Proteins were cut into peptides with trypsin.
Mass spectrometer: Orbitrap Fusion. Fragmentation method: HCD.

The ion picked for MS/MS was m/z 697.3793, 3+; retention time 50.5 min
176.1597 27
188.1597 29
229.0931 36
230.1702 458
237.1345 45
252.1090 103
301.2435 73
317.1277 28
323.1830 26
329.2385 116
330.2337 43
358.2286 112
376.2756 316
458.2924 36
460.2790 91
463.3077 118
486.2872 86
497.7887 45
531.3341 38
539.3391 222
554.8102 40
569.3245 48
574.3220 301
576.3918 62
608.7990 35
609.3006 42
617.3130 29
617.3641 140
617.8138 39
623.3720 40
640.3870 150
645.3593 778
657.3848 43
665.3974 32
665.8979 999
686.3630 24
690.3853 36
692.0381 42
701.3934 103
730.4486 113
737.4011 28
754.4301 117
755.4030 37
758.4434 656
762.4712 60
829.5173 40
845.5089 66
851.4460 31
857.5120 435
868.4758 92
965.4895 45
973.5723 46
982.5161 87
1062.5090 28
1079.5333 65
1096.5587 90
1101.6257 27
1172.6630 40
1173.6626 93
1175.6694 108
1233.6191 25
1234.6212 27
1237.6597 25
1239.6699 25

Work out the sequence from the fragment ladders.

The neutral mass calculated from the precursor m/z 697.3793 and charge 3+ is 2089.116 Da.

y series, reading in from the C-terminus, initial value water plus a proton (19.018):
y1 376.2756: +357.2578 = K(+229.16)
y2 539.3391: +163.0635 = Y
y3 640.3870: +101.0479 = T
y4 754.4301: +114.0431 = N
y5 868.4758: +114.0457 = N
y6 982.5161: +114.0403 = N
y7 1096.5587: +114.0426 = N
y8 1233.6191: +137.0604 = H
Step from the last y ion to MH+: 856.50 = residues not identified by this step

From the N-terminus, the b series, with one proton (1.007) as its origin:
b1 329.2385: +328.2312 = V with the terminal +229.16
b2 460.2790: +131.0405 = M
b3 574.3220: +114.0430 = N
b4 645.3593: +71.0373 = A
b5 758.4434: +113.0841 = L/I
b6 857.5120: +99.0686 = V

Record: peptide (tmt)-VMNAIVHNNNNTYK(tmt), matched; mass 2089.114 Da, calculated. Caveat: nothing in these steps tells L from I.

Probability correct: 0.99
Annotation: 229.0931: internal NN; 230.1702: intact tag; 237.1345: internal VH; 252.1090: internal HN; 301.2435: a1+; 317.1277: internal MNA; 329.2385: b1+; 376.2756: y1+; 460.2790: b2+; 497.7887: b7++; 539.3391: y2+; 554.8102: b8++; 574.3220: b3+; 608.7990: y8-NH3++; 609.3006: y8-NH3++ iso1; 617.3130: y8++; 617.3641: a4+; 617.8138: y8++ iso1; 640.3870: y3+; 645.3593: b4+; 730.4486: a5+; 737.4011: y4-NH3+; 754.4301: y4+; 758.4434: b5+; 829.5173: a6+; 851.4460: y5-NH3+; 857.5120: b6+; 868.4758: y5+; 965.4895: y6-NH3+; 982.5161: y6+; 1079.5333: y7-NH3+; 1096.5587: y7+; 1233.6191: y8+; 1234.6212: y8+ iso1